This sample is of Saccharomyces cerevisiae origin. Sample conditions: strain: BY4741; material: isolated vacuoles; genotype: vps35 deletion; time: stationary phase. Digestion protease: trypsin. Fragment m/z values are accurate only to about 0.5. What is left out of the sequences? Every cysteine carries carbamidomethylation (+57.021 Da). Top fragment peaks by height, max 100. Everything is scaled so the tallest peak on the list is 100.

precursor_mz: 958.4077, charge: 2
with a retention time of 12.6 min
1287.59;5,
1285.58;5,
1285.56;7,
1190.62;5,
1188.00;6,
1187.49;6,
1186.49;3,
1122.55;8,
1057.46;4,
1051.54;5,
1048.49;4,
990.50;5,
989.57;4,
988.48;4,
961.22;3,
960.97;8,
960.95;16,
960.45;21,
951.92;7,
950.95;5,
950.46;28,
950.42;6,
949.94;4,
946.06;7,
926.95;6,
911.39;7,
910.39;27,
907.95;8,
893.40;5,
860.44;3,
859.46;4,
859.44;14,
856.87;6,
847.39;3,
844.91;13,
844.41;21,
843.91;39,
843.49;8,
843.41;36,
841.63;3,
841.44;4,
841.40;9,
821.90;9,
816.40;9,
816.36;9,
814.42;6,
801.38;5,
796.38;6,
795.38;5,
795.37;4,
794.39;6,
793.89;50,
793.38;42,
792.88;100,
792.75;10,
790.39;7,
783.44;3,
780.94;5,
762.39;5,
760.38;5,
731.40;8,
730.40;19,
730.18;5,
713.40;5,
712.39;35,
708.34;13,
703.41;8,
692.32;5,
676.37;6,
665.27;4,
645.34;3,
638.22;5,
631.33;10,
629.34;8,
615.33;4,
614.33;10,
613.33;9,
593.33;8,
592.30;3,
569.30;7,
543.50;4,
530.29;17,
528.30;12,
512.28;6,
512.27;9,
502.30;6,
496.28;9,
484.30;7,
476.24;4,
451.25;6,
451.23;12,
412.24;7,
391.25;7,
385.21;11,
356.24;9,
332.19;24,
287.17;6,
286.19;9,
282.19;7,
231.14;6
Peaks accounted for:
b(2)	231.14
y(2)-H2O	286.19
b(3)	332.19
y(3)	451.23
a(5)	502.30
b(5)-H2O	512.27
b(5)	530.29
b(6)-H2O	613.33
b(6)-NH3	614.33
b(6)-NH3 M+1	615.33
b(6)	631.33
y(5)	708.34
b(7)-H2O	712.39
b(7)	730.40
b(7) M+1	731.40
y(13)++	792.88
y(6)	795.38
b(8)-H2O	841.40
y(14)++	843.41
b(8)	859.44
y(7)-NH3	893.40
y(15)++	907.95
y(7)	910.39
y(7) M+1	911.39
b(9)-H2O	988.48
y(8)	1057.46
y(9)	1186.49
b(11)-H2O	1190.62
y(10)	1285.56
Putative IDs:
1) TETPTTVEFDSEQM[+15.9949]ER - highly likely, 90%
Formula: C78H122N20O34S
Calculated monoisotopic mass: 1914.8153 Da
Explained intensity: 41%
Source protein: Sugar utilization regulatory protein IMP2 (IMP2', P32351)
Protein positions: 22-37
Protein's organism: Saccharomyces cerevisiae
Precursor neutral mass: 1914.801 Da
Order not fixed by the main ion series: P4-T5, E12-Q13, M14-R16